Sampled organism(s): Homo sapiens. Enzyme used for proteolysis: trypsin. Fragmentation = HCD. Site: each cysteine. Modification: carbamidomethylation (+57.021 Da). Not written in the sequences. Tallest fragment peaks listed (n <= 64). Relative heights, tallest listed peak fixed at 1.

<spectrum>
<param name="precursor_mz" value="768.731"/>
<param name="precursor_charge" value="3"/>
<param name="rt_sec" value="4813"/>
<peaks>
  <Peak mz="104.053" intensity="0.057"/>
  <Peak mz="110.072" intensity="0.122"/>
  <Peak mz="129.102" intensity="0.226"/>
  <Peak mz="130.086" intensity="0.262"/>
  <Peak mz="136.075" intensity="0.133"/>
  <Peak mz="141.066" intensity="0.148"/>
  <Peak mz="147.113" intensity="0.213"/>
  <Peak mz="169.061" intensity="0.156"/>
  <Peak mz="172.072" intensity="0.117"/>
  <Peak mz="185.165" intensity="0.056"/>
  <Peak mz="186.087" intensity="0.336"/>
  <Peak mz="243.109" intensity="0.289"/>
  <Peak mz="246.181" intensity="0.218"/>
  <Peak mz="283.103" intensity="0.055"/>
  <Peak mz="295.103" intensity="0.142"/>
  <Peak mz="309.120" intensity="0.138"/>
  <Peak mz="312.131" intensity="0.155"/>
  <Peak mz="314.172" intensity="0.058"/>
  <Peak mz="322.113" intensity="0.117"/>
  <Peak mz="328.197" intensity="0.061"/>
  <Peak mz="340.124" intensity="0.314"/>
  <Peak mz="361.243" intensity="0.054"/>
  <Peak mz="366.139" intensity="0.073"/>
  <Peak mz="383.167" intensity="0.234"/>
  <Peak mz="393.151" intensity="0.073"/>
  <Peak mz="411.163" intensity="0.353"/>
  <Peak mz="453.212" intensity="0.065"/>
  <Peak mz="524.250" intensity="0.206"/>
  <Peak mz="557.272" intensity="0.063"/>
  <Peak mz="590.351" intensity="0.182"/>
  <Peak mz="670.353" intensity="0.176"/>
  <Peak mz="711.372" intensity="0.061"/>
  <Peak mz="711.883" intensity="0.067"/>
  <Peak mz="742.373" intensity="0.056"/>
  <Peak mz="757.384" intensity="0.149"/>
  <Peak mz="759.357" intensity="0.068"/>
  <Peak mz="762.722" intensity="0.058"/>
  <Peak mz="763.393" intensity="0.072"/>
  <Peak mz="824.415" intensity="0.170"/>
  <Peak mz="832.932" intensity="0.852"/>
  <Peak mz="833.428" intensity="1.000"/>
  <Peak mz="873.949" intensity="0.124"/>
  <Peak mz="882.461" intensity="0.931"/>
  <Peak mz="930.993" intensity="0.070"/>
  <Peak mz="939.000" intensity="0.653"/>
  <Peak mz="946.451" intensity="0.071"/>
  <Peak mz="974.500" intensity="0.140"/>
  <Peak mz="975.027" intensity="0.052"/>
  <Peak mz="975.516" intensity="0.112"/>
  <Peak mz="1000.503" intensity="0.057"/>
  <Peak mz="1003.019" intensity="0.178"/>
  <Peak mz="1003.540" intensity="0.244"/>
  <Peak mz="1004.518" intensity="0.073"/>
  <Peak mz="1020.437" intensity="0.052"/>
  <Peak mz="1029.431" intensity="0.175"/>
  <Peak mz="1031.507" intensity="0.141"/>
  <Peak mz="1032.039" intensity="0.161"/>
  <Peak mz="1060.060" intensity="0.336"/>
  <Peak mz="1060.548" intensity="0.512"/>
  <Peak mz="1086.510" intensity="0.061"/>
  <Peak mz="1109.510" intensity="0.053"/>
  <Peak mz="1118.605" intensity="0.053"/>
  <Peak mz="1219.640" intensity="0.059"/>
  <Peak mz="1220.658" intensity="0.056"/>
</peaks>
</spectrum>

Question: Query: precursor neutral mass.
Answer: M = (m/z − 1.00728) × 3 = 2303.171 Da.

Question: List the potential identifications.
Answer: ANGGGALVENTTTGISRDTQTLK [98%]

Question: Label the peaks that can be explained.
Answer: y1-H2O at 129.10 | y1-NH3 at 130.09 | y1 at 147.11 | b2-NH3 at 169.06 | int. NG at 172.07 | b2 at 186.09 | b3 at 243.11 | b4-NH3 at 283.10 | b5-NH3 at 340.12 | y3 at 361.24 | b6-NH3 at 411.16 | b7-NH3 at 524.25 | y5 at 590.35 | y13++ at 711.37 | p-H2O+++ at 762.72 | y15-NH3++ at 824.42 | y15++ at 832.93 | y15++ iso1 at 833.43 | y16-NH3++ at 873.95 | y16++ at 882.46 | y17++ at 939.00 | y19++ at 1003.02 | y21++ at 1060.06 | y10 at 1118.61 | y11 at 1219.64

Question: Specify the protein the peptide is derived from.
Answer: N-acetyltaurine hydrolase (PTER, Q96BW5), residues 89 to 111.

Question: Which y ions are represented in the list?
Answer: y1, y3, y5, y10, y11, y13, y15, y16, y17, y19 and y21.

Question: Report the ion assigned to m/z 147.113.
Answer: m/z 147.113 = y1; the last residue (K), charge 1+.